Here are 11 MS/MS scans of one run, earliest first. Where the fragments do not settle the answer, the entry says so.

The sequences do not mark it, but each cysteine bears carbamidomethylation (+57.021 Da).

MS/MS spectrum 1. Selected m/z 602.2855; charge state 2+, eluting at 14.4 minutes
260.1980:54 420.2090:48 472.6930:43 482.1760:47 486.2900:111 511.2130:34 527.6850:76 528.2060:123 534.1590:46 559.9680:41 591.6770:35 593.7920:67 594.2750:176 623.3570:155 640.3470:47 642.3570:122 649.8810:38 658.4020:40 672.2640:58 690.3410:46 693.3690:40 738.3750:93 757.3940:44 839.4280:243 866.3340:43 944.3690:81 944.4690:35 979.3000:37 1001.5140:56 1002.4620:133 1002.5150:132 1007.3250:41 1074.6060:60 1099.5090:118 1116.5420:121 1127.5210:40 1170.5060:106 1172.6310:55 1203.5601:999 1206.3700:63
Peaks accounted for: 260.1980 = y2 | 420.2090 = y7 2+ | 472.6930 = b8 2+ | 486.2900 = y4 | 623.3570 = y5 | 738.3750 = y6 | 839.4280 = y7 | 944.3690 = b8 | 1099.5090 = y9-NH3 | 1116.5420 = y9 | 1203.5601 = precursor
Candidates, best first:
1. SNYTDHPEIK | 99%
Formula: C52H78N14O19
Neutral mass: 1202.556 Da
Stretches of unproven order: N2-Y3, P7-E8, I9-K10

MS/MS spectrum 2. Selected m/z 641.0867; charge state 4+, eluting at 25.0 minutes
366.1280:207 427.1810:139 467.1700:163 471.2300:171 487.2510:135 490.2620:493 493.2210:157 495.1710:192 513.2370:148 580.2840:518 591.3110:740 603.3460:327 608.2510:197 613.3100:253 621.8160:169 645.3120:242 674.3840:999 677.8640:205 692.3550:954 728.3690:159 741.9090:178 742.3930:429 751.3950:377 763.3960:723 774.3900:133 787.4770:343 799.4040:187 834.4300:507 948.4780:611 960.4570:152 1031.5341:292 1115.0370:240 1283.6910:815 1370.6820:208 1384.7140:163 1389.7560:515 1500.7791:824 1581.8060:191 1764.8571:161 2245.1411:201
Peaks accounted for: 487.2510 = y4-NH3 | 591.3110 = y5 | 677.8640 = b13-H2O 2+ | 692.3550 = y6 | 763.3960 = y7 | 834.4300 = y8 | 948.4780 = y9 | 1283.6910 = b12-H2O | 1500.7791 = b14
Candidates, best first:
1. IVLSGQYARPTDAQINAATSQTQK | 90%
Formula: C109H181N33O38
Neutral mass: 2560.318 Da
Stretches of unproven order: I1-Q14, S20-K24
Likely also present: SYDEIALSQQK/2 at m/z 641.32, with 366.1280 = b3 | 490.2620 = y4 | 495.1710 = b4 | 603.3460 = y5 | 674.3840 = y6 | 1031.5341 = y9

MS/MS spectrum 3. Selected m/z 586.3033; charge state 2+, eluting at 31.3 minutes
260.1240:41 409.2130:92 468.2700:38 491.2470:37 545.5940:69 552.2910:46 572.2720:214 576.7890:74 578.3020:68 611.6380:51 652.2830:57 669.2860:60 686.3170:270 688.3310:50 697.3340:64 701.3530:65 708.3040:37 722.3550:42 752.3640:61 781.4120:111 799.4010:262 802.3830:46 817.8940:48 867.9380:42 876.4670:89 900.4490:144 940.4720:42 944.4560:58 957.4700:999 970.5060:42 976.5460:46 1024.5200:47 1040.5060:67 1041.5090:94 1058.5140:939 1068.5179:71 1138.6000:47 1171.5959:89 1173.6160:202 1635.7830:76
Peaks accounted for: 260.1240 = internal-TGT | 409.2130 = y3 | 572.2720 = y4 | 669.2860 = y5-NH3 | 686.3170 = y5 | 799.4010 = y6 | 900.4490 = y7 | 957.4700 = y8 | 1040.5060 = y9-H2O | 1058.5140 = y9 | 1171.5959 = precursor
Candidates, best first:
1. ITGTLNYFDK | 50%
2. ITGTINYFDK | 50%
I/L variants: identical fragment masses.
Neutral mass: 1170.592 Da

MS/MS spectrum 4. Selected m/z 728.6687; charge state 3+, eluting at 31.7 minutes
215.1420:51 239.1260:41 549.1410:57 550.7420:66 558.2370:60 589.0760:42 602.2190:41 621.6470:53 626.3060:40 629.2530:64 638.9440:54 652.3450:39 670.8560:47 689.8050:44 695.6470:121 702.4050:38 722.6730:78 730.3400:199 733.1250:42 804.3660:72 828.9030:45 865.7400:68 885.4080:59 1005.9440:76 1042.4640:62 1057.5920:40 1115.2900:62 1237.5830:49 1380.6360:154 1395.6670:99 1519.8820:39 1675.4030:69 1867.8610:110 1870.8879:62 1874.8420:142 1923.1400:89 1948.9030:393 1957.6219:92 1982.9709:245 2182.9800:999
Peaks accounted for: 558.2370 = b5-H2O | 626.3060 = y9 2+ | 695.6470 = y16 3+ | 722.6730 = precursor-H2O 3+ | 804.3660 = b7 | 1380.6360 = y10 | 1874.8420 = b15
Candidates, best first:
1. VHSDHLDEHHEMLFFYK | 60%
2. something unlisted | 40%
Neutral mass: 2182.984 Da

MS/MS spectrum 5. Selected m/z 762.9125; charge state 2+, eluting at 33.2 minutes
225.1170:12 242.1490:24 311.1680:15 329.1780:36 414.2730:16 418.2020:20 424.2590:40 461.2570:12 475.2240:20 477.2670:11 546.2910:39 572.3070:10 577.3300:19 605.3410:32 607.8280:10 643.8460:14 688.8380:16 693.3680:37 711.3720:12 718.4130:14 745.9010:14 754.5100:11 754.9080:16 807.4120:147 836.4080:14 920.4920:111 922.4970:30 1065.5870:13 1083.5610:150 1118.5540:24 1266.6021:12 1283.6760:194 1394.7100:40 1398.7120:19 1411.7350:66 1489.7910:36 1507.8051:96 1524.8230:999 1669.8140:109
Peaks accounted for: 242.1490 = b2 | 311.1680 = b3-H2O | 329.1780 = b3 | 418.2020 = y3 | 424.2590 = b4-H2O | 477.2670 = internal-SLYL | 546.2910 = y4 | 577.3300 = a5 | 605.3410 = b5 | 693.3680 = y5 | 718.4130 = b6 | 807.4120 = y6 | 920.4920 = y7 | 1083.5610 = y8 | 1283.6760 = y10 | 1394.7100 = y11-NH3 | 1411.7350 = y11 | 1524.8230 = precursor
Candidates, best first:
1. LQSLYLNFKNER | 99%
Formula: C69H109N19O20
Neutral mass: 1523.810 Da
Stretches of unproven order: N10-R12

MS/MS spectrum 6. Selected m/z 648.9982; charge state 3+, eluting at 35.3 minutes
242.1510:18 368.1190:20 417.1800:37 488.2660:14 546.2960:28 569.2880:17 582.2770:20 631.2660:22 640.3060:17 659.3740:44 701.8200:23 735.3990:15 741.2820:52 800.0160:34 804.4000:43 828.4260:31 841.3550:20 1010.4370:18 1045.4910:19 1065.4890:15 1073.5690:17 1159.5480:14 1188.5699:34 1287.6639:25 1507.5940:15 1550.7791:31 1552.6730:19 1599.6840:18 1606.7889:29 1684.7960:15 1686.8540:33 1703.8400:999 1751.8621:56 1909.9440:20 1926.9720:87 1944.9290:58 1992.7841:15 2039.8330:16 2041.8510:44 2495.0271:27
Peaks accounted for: 242.1510 = b2 | 417.1800 = internal-PGFD | 546.2960 = y5 | 640.3060 = b6-H2O | 659.3740 = y6 | 1073.5690 = y10 | 1287.6639 = y12 | 1606.7889 = y15 | 1703.8400 = y16
Candidates, best first:
1. QLPGFDVDNDGKITVNGR | 90%
Formula: C83H133N25O29
Neutral mass: 1943.973 Da
Stretches of unproven order: Q1-L2, G4-D6, V7-D8, N9-K12, T14-R18

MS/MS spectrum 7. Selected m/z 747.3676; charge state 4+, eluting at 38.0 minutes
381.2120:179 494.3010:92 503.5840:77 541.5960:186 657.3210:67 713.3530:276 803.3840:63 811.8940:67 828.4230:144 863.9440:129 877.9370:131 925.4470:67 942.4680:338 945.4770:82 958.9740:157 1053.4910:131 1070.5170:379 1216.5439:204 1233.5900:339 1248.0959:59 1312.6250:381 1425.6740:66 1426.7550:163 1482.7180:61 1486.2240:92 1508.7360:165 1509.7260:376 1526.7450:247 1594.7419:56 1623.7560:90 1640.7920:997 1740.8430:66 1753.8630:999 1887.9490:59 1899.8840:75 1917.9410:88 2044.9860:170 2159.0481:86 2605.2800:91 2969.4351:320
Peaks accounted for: 381.2120 = y3 | 494.3010 = y4 | 713.3530 = b13 2+ | 811.8940 = b15-H2O 2+ | 828.4230 = y7 | 925.4470 = y8-NH3 | 942.4680 = y8 | 958.9740 = b17 2+ | 1053.4910 = y9-NH3 | 1070.5170 = y9 | 1216.5439 = y10-NH3 | 1233.5900 = y10 | 1312.6250 = b12 | 1425.6740 = b13 | 1508.7360 = b14-H2O | 1509.7260 = b14-NH3 | 1526.7450 = b14 | 1623.7560 = b15-NH3 | 1640.7920 = b15 | 1753.8630 = b16 | 1899.8840 = b17-NH3 | 2044.9860 = b18 | 2159.0481 = b19
Candidates, best first:
1. RIADNTKPDGEDITNLYQNNGYLFSK | 90%
Formula: C130H200N36O45
Neutral mass: 2985.441 Da
Stretches of unproven order: R1-D12, N20-Y22, F24-K26

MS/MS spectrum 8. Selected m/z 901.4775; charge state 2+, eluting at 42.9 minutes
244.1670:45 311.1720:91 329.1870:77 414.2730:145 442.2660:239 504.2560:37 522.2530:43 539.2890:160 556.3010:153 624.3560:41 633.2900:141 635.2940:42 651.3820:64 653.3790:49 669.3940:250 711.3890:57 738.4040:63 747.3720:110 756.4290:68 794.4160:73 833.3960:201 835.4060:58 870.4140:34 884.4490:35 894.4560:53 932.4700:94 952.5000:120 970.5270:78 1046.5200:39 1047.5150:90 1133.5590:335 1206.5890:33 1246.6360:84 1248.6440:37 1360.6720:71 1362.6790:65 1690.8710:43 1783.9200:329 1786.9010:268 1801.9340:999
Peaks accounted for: 244.1670 = y2 | 311.1720 = b3-H2O | 329.1870 = b3 | 414.2730 = a4 | 442.2660 = b4 | 504.2560 = y4 | 539.2890 = b5-NH3 | 556.3010 = b5 | 633.2900 = y5 | 651.3820 = b6-H2O | 669.3940 = b6 | 738.4040 = b7-H2O | 756.4290 = b7 | 794.4160 = y14 2+ | 833.3960 = y7 | 932.4700 = y8 | 952.5000 = b9-NH3 | 1046.5200 = y9 | 1133.5590 = y10 | 1246.6360 = y11 | 1360.6720 = y12 | 1801.9340 = precursor
Candidates, best first:
1. LTNINLSNVSIEMEPK | 99%
Formula: C77H132N20O27S
Neutral mass: 1800.940 Da
Stretches of unproven order: L1-T2, S10-I11, M13-E14, P15-K16

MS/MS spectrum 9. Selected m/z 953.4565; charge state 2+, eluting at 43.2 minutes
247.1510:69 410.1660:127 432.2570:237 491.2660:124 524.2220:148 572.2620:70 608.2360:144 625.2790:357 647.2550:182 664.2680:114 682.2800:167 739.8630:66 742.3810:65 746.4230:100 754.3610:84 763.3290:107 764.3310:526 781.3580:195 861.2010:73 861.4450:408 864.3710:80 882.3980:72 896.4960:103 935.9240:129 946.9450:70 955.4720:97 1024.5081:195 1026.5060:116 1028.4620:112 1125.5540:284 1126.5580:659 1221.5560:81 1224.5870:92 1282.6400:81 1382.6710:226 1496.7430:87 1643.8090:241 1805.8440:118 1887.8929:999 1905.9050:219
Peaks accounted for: 410.1660 = b3 | 432.2570 = y4 | 524.2220 = b4 | 608.2360 = b5-NH3 | 664.2680 = b6-H2O | 682.2800 = b6 | 739.8630 = y14-H2O 2+ | 746.4230 = y7 | 763.3290 = b7-H2O | 764.3310 = b7-NH3 | 781.3580 = b7 | 861.4450 = y8 | 882.3980 = b8 | 1024.5081 = y9 | 1125.5540 = y10 | 1382.6710 = y13 | 1496.7430 = y14 | 1643.8090 = y15 | 1905.9050 = precursor
Candidates, best first:
1. DFFNTGVTYDNSISVAR | 99%
Formula: C84H124N22O29
Neutral mass: 1904.898 Da
Stretches of unproven order: D1-F2, T5-G6, N11-I13, S14-R17

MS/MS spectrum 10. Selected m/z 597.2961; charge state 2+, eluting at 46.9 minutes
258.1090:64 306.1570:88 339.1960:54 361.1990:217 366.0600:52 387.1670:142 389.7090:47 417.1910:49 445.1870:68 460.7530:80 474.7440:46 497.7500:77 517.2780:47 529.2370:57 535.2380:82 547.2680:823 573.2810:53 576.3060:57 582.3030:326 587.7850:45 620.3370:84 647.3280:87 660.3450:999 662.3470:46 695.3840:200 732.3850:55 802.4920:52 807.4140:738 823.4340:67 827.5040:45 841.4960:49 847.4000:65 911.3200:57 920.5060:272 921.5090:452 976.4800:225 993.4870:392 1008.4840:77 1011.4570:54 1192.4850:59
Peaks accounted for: 361.1990 = y2 | 387.1670 = b3 | 547.2680 = y4 | 647.3280 = b5 | 660.3450 = y5 | 807.4140 = y6 | 976.4800 = y7-NH3 | 993.4870 = y7
Candidates, best first:
1. AEWFIGEWR | 99%
Formula: C58H76N14O14
Neutral mass: 1192.578 Da
Stretches of unproven order: A1-E2, G6-E7, W8-R9

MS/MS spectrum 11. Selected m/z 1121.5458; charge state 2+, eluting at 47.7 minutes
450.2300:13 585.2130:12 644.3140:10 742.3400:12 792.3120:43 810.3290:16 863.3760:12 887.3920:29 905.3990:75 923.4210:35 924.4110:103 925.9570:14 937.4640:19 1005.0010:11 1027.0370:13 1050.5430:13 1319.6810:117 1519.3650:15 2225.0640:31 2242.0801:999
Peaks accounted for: 792.3120 = b9-H2O | 810.3290 = b9 | 905.3990 = b10-H2O | 923.4210 = b10 | 937.4640 = y7 | 1050.5430 = y8 | 1319.6810 = y11 | 2242.0801 = precursor
Candidates, best first:
1. YASAGDGSTIPTAIEMQVFQR | 60%
2. something unlisted | 40%
Neutral mass: 2241.077 Da

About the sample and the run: The biological material was derived from Flavobacterium johnsoniae. Peptides were produced with trypsin as the protease. For these measurements the instrument was timsTOF Pro.